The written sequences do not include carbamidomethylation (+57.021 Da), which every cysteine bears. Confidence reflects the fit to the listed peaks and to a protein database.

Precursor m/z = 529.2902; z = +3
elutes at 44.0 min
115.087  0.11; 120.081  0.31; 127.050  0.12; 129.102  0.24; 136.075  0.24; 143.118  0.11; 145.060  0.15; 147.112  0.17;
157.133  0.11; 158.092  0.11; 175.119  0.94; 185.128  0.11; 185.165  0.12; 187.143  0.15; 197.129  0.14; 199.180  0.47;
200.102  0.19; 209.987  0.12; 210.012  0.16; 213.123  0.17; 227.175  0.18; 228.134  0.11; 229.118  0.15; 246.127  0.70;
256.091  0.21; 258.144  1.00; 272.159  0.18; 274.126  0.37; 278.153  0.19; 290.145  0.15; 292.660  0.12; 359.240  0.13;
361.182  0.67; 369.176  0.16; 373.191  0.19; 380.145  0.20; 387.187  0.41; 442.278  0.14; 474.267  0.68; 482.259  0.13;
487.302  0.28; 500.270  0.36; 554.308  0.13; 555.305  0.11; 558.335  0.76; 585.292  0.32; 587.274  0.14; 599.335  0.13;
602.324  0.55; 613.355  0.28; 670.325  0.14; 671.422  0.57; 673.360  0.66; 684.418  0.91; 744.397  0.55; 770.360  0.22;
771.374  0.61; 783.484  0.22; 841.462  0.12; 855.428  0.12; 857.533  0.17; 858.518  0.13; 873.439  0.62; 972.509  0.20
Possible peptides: unknown
Measured neutral mass: 1584.849 Da

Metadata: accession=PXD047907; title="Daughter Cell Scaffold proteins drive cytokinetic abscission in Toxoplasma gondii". The specimen is from Toxoplasma gondii GT1. Tachyzoite lysates immunoprecipitated with anti-HA (Protein A beads); inputs urea/trypsin digested, IPs digested with iST kit (Trypsin/LysC); nanoLC C18 90 min gradient on Q Exactive HF, DDA top20 HCD. The sample: material: tachyzoites. Protease for the digest: trypsin.